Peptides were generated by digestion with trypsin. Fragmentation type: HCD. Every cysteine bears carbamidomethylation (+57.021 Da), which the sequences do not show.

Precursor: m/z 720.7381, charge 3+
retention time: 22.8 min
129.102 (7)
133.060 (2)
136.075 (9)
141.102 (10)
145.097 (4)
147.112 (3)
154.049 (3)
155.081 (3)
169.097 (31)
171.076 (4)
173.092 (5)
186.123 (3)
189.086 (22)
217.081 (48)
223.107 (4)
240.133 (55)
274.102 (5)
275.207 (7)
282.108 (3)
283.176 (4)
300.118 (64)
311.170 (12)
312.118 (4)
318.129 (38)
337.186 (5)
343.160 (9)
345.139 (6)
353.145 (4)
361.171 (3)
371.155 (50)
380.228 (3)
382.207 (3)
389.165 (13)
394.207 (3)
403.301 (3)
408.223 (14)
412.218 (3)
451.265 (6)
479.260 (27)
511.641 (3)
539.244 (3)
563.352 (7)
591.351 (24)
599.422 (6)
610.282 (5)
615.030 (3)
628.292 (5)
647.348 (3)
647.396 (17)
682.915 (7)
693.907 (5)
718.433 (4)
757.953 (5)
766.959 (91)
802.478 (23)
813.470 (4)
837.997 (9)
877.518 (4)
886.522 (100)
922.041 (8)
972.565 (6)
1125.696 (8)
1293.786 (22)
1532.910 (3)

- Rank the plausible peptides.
  * SETAPAAPAAPAPAEKTPVKKK, probability 99%

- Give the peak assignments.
  y1-H2O+ = 129.102 | internal AP-CO = 141.102 | internal TA-CO = 145.097 | y1+ = 147.112 | internal TA-H2O = 155.081 | internal AP = 169.097 | internal TA = 173.092 | a2+ = 189.086 | b2+ = 217.081 | internal APA = 240.133 | y2+ = 275.207 | b3-H2O+ = 300.118 | internal APAA = 311.170 | b3+ = 318.129 | internal PAAP = 337.186 | a4+ = 361.171 | b4-H2O+ = 371.155 | b4+ = 389.165 | y3+ = 403.301 | internal PAAPA = 408.223 | internal PAAPAA = 479.260 | b6-H2O+ = 539.244 | y10++ = 563.352 | y5+ = 599.422 | b7-H2O+ = 610.282 | y19+++ = 615.030 | b7+ = 628.292 | y12++ = 647.396 | y13++ = 682.915 | y14++ = 718.433 | y15-H2O++ = 757.953 | y15++ = 766.959 | y16++ = 802.478 | y17++ = 837.997 | y18-H2O++ = 877.518 | y18++ = 886.522 | y19++ = 922.041 | y20++ = 972.565 | y10+ = 1125.696 | y12+ = 1293.786 | y15+ = 1532.910